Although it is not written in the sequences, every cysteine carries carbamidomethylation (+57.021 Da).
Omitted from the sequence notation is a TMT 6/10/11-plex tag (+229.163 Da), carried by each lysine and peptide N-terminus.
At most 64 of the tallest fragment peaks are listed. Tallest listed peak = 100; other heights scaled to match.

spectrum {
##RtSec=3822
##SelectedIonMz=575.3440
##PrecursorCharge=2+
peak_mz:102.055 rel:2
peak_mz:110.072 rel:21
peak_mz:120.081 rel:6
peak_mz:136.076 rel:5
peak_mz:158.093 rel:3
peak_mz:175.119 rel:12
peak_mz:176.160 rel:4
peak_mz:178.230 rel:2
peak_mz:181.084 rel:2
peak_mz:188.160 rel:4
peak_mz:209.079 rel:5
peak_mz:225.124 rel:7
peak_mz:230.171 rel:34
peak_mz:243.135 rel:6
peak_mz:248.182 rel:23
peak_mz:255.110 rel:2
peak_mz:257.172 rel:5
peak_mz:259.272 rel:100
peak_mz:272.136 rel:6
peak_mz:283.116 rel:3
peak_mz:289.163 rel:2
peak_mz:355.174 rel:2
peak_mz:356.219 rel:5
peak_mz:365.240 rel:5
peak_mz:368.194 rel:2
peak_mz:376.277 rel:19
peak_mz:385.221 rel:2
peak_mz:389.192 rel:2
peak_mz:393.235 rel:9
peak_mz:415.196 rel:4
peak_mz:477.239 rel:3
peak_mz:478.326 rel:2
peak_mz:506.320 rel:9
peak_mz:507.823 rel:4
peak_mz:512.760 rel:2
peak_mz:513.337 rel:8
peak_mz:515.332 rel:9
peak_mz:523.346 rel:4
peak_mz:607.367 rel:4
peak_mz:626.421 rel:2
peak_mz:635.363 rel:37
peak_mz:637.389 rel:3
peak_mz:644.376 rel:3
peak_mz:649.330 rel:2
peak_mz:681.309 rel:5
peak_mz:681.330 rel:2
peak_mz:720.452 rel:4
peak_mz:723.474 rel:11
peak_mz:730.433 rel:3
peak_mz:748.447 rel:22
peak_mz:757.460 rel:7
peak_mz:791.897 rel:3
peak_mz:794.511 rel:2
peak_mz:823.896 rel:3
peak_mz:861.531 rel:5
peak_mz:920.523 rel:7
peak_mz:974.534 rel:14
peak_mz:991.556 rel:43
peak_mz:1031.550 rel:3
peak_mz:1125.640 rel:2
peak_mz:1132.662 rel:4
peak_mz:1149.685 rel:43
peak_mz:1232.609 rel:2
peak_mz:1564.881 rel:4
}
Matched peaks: 175.119 [y1 +R]; 289.163 [y2 +N]; 515.332 [y4 +LL]; 644.376 [y5 +E]; 757.460 [y6 +L]; 393.235 [b1 +Y]; 506.320 [b2 +L]; 635.363 [b3 +E]; 748.447 [b4 +L]; 861.531 [b5 +L]; 158.093 [y1-NH3]; 272.136 [y2-NH3]; 385.221 [y3-NH3]; 730.433 [b4-H2O]; 365.240 [a1]; 478.326 [a2]; 607.367 [a3]; 720.452 [a4]; 1149.685 [p]; 356.219 [int LEL]; 102.055 [immonium E]; 136.076 [immonium Y]; 230.171 [tag ion]
First choice: YLELLNR
Confidence: 99%
Precursor error: -1.9 ppm
Share of listed intensity explained: 40%
Backbone bonds with an ion: 6 of 6
Neutral mass: 1148.673 Da
Order not shown by the fragments: none

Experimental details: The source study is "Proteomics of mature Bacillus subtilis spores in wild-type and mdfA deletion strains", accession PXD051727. Sample from Bacillus subtilis PY79. Recorded for this sample: strain: PY79; material: mature spores; extract: high pH reversed-phase peptide fraction; fraction: 5. Peptides were produced with trypsin as the protease. MS instrument: Orbitrap Fusion.